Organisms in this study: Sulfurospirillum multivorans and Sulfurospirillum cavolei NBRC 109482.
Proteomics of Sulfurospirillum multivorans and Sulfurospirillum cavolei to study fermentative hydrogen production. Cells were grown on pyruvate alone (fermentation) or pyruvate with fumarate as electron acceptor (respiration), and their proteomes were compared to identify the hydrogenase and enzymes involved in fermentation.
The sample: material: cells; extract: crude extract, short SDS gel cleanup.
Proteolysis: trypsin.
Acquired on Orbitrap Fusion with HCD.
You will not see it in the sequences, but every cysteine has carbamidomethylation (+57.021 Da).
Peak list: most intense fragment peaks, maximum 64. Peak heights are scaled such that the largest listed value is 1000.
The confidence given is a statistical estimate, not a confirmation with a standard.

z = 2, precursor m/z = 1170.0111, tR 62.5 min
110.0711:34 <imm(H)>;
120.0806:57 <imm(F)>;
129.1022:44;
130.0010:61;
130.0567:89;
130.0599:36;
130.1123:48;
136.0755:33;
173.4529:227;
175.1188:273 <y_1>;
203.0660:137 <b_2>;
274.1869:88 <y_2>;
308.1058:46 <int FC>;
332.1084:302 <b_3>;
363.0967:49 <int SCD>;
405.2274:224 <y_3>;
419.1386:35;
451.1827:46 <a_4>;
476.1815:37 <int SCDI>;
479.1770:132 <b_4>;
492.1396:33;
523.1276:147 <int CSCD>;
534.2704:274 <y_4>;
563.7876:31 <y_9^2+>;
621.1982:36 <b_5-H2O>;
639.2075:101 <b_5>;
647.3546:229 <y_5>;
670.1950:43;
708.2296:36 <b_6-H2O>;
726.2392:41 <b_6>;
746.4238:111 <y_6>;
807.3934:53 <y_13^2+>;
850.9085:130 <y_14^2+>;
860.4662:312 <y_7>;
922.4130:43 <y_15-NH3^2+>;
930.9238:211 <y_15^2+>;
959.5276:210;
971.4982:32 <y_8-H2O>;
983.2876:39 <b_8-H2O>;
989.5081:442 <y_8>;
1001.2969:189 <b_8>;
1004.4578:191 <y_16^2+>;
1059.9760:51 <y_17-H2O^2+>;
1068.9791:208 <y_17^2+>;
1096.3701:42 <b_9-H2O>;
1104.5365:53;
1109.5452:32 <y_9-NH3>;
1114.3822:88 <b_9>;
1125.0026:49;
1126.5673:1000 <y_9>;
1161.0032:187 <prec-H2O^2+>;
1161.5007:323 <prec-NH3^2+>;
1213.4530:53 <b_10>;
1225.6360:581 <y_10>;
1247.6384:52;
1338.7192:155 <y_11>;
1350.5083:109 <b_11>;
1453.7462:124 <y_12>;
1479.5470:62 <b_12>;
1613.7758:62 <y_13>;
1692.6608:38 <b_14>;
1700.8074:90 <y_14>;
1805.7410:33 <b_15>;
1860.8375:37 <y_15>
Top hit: SDEFCSCDIVHENVIEMVR, 0.99
Elemental formula: C96H151N27O35S3; Calculated monoisotopic mass: 2338.0028 Da; Mass error: +2.1 ppm; Share of listed intensity explained: 88%; Cleavages seen: 17 of 18; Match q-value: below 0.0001; Organism: Sulfurospirillum multivorans; Measured neutral mass: 2338.008 Da